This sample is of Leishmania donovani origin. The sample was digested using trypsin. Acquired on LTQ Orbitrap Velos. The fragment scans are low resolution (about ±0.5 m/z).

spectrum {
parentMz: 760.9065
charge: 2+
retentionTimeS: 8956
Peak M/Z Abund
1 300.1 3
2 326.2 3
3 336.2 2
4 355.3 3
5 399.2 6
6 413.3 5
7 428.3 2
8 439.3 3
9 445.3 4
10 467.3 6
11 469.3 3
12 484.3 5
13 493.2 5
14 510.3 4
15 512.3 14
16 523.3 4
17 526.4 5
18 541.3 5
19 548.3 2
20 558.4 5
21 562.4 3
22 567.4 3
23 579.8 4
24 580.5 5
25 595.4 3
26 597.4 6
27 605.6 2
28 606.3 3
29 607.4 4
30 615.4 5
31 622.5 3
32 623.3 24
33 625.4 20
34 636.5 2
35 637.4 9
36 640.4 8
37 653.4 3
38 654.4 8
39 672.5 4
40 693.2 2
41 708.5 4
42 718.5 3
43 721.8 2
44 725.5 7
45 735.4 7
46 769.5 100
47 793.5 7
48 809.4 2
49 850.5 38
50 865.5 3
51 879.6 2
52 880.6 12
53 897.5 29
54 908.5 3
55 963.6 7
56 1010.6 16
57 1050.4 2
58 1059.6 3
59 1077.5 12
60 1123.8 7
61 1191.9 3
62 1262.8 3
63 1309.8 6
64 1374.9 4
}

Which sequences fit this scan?
IASTANLGGVDDLFK
Assignment confidence: firm

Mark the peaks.
850.5: y8 | 625.4: y12²⁺ | 1077.5: y10 | 637.4: y5 | 654.4: b7-NH3 | 963.6: y9 | 793.5: y7 | 541.3: b6-NH3 | 558.4: b6 | 718.5: y6-H2O | 355.3: b4-H2O | 1059.6: y10-H2O | 653.4: b7-H2O

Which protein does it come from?
Clathrin heavy chain (CGC21_13165, E9BTM9), residues 354 to 368; it is shared, with other genes numbering 3.

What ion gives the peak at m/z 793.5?
Assignment for m/z 793.5: y7, i.e. the last 7 residues (GVDDLFK), charge 1+.